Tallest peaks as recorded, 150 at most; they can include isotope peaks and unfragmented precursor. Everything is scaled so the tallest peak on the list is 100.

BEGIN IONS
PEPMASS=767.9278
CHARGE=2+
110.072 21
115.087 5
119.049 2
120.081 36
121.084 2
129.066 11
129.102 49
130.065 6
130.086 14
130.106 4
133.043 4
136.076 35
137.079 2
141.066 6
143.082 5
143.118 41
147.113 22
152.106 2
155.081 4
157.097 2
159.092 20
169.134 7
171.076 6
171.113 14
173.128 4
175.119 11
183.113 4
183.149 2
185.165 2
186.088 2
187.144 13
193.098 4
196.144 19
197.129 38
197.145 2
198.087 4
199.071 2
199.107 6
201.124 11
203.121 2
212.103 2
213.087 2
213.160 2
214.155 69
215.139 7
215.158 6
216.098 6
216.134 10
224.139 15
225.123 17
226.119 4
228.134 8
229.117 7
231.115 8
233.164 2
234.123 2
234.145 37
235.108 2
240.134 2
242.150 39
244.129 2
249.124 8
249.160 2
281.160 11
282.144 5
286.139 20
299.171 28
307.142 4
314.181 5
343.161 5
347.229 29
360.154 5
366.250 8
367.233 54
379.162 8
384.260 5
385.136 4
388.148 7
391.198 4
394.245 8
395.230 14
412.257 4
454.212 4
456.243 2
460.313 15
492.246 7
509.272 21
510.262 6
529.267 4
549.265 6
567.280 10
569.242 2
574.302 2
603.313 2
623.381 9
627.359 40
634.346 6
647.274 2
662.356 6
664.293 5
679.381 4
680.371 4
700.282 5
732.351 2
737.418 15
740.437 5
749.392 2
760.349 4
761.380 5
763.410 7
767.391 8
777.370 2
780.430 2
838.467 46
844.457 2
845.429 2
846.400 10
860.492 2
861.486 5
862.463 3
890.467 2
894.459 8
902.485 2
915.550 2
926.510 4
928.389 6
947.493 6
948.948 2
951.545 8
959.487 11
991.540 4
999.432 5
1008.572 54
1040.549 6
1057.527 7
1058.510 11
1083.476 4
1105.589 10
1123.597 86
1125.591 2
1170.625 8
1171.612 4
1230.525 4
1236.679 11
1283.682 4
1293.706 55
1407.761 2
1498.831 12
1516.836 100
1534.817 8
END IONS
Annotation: 147.113 [y1 +K], 234.145 [y2 +S], 347.229 [y3 +L], 460.313 [y4 +L], 623.381 [y5 +Y], 737.418 [y6 +N], 838.467 [y7 +T], 951.545 [y8 +L], 1008.572 [y9 +G], 1123.597 [y10 +D], 1236.679 [y11 +I], 1293.706 [y12 +G], 242.150 [b2 +QL], 299.171 [b3 +G], 412.257 [b4 +I], 129.102 [y1-H2O], 130.086 [y1-NH3], 216.134 [y2-H2O], 991.540 [y9-NH3], 1105.589 [y10-H2O], 224.139 [b2-H2O], 225.123 [b2-NH3], 281.160 [b3-H2O], 282.144 [b3-NH3], 394.245 [b4-H2O], 395.230 [b4-NH3], 509.272 [b5-H2O], 567.280 [b6-NH3], 679.381 [b7-H2O], 780.430 [b8-H2O], 894.459 [b9-H2O], 1057.527 [b10-H2O], 1058.510 [b10-NH3], 1170.625 [b11-H2O], 214.155 [a2], 384.260 [a4], 143.118 [internal-LG-CO], 171.113 [internal-LG], 173.128 [internal-LS-CO], 183.113 [internal-LS-H2O], 187.144 [internal-LT-CO], 197.129 [internal-LT-H2O], 198.087 [internal-TN-H2O], 201.124 [internal-LS], 215.139 [internal-LT], 216.098 [internal-TN], 229.117 [internal-ID], 286.139 [internal-GID], 343.161 [internal-GIDG], 379.162 [internal-TNY], 391.198 [internal-NYL], 492.246 [internal-LTNY], 136.076 [immonium Y], 130.106 [y1-H2O iso1], 137.079 [immonium Y iso1], 215.158 [a2 iso1]
Shortlist:
1. QLGIDGLTNYLLSK, almost certain, 99%
Mods: none | Calculated monoisotopic mass: 1533.8403 Da | Error: +0.5 ppm | Explained intensity: 60% | Bond coverage: 12 of 13 | Order taken from the database: Q1-L2

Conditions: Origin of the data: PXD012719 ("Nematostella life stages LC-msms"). This sample is of Nematostella vectensis origin. The protein sample was treated with trypsin for digestion. Instrument used: Q Exactive. Fragments with a clear isotope pattern were recalculated as singly charged ions.